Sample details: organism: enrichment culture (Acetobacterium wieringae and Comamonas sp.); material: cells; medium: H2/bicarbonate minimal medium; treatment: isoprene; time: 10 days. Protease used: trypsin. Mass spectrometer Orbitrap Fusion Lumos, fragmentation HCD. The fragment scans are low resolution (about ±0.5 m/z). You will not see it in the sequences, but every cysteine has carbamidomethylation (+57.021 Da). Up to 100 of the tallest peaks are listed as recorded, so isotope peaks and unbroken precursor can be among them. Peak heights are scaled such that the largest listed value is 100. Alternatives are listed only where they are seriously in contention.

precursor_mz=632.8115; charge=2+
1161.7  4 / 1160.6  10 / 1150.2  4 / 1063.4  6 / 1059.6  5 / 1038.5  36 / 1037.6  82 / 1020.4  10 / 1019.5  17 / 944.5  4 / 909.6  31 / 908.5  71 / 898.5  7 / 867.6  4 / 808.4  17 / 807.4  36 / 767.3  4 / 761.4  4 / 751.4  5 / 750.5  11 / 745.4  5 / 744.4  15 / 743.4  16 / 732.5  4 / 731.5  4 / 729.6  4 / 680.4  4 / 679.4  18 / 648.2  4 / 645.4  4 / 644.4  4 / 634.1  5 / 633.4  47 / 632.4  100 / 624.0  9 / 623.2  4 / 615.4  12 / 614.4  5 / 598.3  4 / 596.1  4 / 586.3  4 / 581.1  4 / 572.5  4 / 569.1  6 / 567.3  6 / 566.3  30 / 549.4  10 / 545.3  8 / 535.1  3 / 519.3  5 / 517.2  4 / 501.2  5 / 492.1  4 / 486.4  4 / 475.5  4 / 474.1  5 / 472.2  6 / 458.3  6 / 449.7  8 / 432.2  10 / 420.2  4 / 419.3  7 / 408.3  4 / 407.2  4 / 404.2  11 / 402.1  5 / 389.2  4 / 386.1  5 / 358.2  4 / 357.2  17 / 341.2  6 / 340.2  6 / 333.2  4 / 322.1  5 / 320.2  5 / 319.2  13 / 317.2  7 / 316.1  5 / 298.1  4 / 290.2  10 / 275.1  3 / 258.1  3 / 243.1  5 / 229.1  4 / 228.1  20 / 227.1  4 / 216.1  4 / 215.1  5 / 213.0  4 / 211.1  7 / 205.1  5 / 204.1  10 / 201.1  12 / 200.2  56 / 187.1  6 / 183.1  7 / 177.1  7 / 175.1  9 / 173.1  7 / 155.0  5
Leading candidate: NLETGAIFEDR - 0.99
PTMs: none
Molecular formula: C54H85N15O20
Mass error: -0.9 ppm
Share of listed intensity explained: 50%
Backbone bonds with an ion: 9 of 10
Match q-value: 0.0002
Precursor neutral mass: 1263.608 Da
Stretches of unproven order: N1-L2
Peak assignments: 175.1 is y_1; 200.2 is a_2; 211.1 is b_2-NH3; 228.1 is b_2; 290.2 is y_2; 357.2 is b_3; 358.2 is b_3 iso1; 404.2 is y_7^2; 419.3 is y_3; 458.3 is b_4; 549.4 is y_4-NH3; 566.3 is y_4; 567.3 is y_4 iso1; 586.3 is b_6; 624.0 is prec-H2O^2; 679.4 is y_5; 680.4 is y_5 iso1; 750.5 is y_6; 751.4 is y_6 iso1; 807.4 is y_7; 808.4 is y_7 iso1; 908.5 is y_8; 909.6 is y_8 iso1; 1019.5 is y_9-H2O; 1020.4 is y_9-H2O iso1; 1037.6 is y_9; 1038.5 is y_9 iso1